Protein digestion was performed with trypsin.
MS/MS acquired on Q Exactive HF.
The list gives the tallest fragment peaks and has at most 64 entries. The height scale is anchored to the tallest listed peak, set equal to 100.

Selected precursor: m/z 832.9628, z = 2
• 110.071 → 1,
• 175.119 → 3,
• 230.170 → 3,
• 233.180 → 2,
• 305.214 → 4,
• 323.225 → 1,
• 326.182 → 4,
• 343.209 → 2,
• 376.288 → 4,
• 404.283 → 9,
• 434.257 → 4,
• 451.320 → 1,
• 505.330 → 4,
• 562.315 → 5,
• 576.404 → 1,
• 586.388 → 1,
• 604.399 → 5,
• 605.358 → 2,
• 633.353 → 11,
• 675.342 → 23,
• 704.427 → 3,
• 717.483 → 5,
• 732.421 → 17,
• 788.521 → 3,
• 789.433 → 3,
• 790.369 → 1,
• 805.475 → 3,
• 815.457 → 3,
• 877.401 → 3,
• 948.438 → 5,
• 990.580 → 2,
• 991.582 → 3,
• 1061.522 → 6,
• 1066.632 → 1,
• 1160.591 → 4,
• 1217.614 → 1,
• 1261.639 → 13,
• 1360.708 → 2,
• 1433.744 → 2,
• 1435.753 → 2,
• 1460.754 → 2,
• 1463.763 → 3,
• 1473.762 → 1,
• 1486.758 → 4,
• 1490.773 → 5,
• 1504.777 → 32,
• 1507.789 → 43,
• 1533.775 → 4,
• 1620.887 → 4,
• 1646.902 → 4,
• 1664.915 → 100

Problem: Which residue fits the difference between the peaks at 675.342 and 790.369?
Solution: Gap of 115.027 observed, consistent with residue mass 115.027 for aspartate (D).

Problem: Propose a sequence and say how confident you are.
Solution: [TMTpro]-VTVLASDGSSTPAR
Conf.: 99%

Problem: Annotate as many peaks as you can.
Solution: 175.119 y1, 343.209 y3, 675.342 y7, 790.369 y8, 877.401 y9, 948.438 y10, 1061.522 y11, 1160.591 y12, 1261.639 y13, 404.283 b1, 505.330 b2, 604.399 b3, 717.483 b4, 788.521 b5, 990.580 b7, 326.182 y3-NH3, 586.388 b3-H2O, 376.288 a1, 576.404 a3, 1664.915 prec, 305.214 whole tag, 991.582 b7 13C

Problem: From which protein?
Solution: Protocadherin 9 (Pcdh9, A0A8I5ZK96), residues 328 to 341.

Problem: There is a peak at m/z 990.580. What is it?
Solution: m/z 990.580 is due to b7, that is, the first 7 residues (VTVLASD), charge 1+.

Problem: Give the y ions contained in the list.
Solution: y1, y3, y7, y8, y9, y10, y11, y12 and y13.

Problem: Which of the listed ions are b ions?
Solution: b1, b2, b3, b4, b5 and b7.